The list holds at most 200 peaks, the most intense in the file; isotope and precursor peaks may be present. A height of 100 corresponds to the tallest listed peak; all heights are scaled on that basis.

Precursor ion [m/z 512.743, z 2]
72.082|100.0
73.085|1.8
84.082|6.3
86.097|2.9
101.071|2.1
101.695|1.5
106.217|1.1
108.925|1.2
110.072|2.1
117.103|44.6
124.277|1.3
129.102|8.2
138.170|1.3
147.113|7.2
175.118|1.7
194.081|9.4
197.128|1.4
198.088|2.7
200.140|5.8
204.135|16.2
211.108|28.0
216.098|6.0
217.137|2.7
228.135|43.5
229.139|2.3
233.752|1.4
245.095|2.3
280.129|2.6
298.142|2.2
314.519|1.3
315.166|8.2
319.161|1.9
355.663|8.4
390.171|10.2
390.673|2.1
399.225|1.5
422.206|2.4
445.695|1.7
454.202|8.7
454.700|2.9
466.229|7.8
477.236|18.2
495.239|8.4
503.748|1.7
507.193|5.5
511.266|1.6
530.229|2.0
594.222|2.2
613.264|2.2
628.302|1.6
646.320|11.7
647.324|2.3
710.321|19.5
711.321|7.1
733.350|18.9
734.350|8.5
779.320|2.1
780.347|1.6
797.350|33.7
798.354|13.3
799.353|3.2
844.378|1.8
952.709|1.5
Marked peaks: imm V = 72.08; imm V M+1 = 73.09; imm K-NH3 = 84.08; imm Q = 101.07; y(1)-H2O = 129.10; y(1) = 147.11; int. QS-H2O = 198.09; a(2) = 200.14; y(2) = 204.14; b(2)-NH3 = 211.11; int. QS = 216.10; b(2) = 228.14; b(2) M+1 = 229.14; int. PM[Oxidation] = 245.10; b(3)-NH3 = 298.14; b(3) = 315.17; y(3) = 319.16; y(6)++ = 355.66; y(7)-H2O++ = 390.17; y(7)-H2O++ M+1 = 390.67; y(8)-H2O++ = 454.20; y(8)-H2O++ M+1 = 454.70; y(4) = 466.23; int. PM[Oxidation]FD = 507.19; y(5) = 613.26; y(6)-CH4SO = 646.32; y(6)-CH4SO M+1 = 647.32; y(6) = 710.32; y(6) M+1 = 711.32; y(7)-CH4SO = 733.35; y(7)-CH4SO M+1 = 734.35; y(7) = 797.35; y(7) M+1 = 798.35; y(7) M+2 = 799.35
Proposed peptides: {"VQSPM[Oxidation]FDGK": "99%"}
Chemical formula: C44H69N11O15S | Theoretical neutral mass: 1023.4695 Da | Precursor neutral mass: 1023.471 Da

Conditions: Organism: Homo sapiens. Recorded for this sample: method: label-free. Ions fragmented via HCD.